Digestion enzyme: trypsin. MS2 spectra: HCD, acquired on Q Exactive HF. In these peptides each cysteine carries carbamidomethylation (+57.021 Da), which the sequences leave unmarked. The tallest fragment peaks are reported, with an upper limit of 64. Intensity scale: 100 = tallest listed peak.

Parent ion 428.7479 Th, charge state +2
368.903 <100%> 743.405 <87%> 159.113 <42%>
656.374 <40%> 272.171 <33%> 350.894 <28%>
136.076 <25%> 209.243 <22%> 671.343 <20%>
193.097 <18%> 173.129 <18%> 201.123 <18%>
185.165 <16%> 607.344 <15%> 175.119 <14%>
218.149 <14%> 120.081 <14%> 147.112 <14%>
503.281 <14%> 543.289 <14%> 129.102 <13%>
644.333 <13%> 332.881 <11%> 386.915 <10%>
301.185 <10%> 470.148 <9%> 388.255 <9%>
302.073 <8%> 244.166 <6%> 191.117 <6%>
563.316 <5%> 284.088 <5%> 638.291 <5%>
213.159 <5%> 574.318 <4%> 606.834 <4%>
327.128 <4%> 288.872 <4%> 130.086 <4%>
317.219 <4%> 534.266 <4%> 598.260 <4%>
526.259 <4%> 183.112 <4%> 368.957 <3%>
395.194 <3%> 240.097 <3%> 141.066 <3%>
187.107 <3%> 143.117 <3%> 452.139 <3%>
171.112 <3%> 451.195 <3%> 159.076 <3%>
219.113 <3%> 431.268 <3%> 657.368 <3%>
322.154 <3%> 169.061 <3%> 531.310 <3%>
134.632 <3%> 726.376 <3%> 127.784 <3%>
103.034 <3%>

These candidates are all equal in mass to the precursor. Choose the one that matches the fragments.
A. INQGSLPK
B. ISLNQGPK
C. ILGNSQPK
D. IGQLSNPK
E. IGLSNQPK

B. Ion types: b and y; matched: 3 for A, 7 for B, 3 for C, 4 for D and 4 for E.

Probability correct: 99%
Assigned peaks: 147.112 (y1) | 244.166 (y2) | 301.185 (y3) | 543.289 (y5) | 656.374 (y6) | 743.405 (y7) | 201.123 (b2) | 129.102 (y1-H2O) | 130.086 (y1-NH3) | 526.259 (y5-NH3) | 726.376 (y7-NH3) | 183.112 (b2-H2O) | 173.129 (a2)